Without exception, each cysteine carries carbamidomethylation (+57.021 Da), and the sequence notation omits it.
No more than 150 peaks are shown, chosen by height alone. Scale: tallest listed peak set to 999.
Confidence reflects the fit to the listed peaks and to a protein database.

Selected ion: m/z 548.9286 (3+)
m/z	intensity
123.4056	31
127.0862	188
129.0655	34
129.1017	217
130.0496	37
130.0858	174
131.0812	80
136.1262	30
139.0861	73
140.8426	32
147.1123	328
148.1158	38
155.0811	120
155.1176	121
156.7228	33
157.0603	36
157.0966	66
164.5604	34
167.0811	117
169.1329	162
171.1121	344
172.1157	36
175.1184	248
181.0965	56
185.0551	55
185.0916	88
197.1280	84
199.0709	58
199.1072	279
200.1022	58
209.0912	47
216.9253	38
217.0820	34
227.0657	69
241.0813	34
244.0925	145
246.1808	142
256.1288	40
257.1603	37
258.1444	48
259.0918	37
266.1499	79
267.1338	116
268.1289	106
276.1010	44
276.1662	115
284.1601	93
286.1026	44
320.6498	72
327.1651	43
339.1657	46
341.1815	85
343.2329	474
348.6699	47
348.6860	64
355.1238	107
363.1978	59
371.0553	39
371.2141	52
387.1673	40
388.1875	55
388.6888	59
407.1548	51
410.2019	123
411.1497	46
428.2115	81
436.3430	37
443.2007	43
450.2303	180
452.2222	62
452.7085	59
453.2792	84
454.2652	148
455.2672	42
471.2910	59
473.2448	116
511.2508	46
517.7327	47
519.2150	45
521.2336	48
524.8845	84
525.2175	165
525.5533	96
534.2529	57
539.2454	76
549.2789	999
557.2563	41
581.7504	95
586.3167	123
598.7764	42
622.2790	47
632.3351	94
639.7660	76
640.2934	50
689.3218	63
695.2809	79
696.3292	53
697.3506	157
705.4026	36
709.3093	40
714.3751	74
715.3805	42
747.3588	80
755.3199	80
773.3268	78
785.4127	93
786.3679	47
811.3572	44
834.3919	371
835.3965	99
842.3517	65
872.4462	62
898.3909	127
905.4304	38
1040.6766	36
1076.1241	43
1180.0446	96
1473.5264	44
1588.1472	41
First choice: [+26.0157]-EKGSETDSAQDQPVK
Match confidence: 90%
Not ruled out: none found
PTMs: an acetaldehyde adduct on the N-terminus | Mass error: +0.1 ppm | Intensity explained: 31% | Protein: Glycylpeptide N-tetradecanoyltransferase 1 (NMT1, P30419) | Organism: Homo sapiens | Neutral mass: 1643.764 Da | Order not shown by the fragments: E1-K2, T6-D7
Fragment ions: y1+ at 147.1123 | y2+ at 246.1808 | y3+ at 343.2329 | y4+ at 471.2910 | y5+ at 586.3167 | y6+ at 714.3751 | y7+ at 785.4127 | y8+ at 872.4462 | b2+ at 284.1601 | b3+ at 341.1815 | b4+ at 428.2115 | b5+ at 557.2563 | b7+ at 773.3268 | b7++ at 387.1673 | y1-H2O+ at 129.1017 | y1-NH3+ at 130.0858 | y4-H2O+ at 453.2792 | y4-NH3+ at 454.2652 | y6-NH3+ at 697.3506 | y6-H2O++ at 348.6860 | b2-H2O+ at 266.1499 | b2-NH3+ at 267.1338 | b4-H2O+ at 410.2019 | b5-H2O+ at 539.2454 | b6-H2O+ at 640.2934 | b6-H2O++ at 320.6498 | b7-H2O+ at 755.3199 | b8-H2O+ at 842.3517 | y1+ isotope at 148.1158 | y4-NH3+ isotope at 455.2672 | y6+ isotope at 715.3805

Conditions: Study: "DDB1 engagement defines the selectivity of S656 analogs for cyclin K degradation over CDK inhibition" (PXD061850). The sample under study is from Homo sapiens. The study characterises S656, a molecular glue degrader that drives CRL4-dependent degradation of cyclin K, found in a phenotypic screen of primary acute myeloid leukemia specimens. Whole-proteome mass spectrometry compared OCI-AML5 cells treated for 5 hours with 8 µM S656 or DMSO vehicle in biological triplicate. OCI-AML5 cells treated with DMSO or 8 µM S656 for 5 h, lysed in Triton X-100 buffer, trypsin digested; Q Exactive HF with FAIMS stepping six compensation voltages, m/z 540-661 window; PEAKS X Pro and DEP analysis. Sample details: strain: OCI-AML5; material: cells. Digestion of the proteins employed trypsin. Mass spectrometer: Q Exactive HF. Fragmentation method: HCD.